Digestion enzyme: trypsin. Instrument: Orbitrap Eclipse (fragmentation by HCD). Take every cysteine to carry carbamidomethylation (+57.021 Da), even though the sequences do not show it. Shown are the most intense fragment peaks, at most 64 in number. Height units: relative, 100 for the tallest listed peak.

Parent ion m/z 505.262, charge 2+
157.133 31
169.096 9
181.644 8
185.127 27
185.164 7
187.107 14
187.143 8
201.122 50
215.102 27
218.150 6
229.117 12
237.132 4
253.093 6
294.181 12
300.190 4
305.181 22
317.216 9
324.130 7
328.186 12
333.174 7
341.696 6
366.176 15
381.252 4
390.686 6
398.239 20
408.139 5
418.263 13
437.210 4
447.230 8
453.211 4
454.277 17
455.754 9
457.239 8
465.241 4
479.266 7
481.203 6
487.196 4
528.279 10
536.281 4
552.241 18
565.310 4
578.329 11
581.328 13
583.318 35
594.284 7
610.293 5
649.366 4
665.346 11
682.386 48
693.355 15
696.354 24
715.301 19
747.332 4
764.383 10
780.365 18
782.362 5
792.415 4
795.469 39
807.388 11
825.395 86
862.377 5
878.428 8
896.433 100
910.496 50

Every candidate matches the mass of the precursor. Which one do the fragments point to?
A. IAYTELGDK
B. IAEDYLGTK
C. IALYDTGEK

Option: B; peptide: IAEDYLGTK. Matched b and y ion counts: 3 for A, 7 for B and 4 for C.

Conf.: almost certain
Explained peaks: a(2) (157.133), b(2) (185.127), y(4)-NH3^2 (201.122), y(3) (305.181), int. EDY (408.139), y(4) (418.263), y(5) (581.328), y(6) (696.354), y(7)-H2O (807.388), y(7) (825.395), y(8)-H2O (878.428), y(8) (896.433)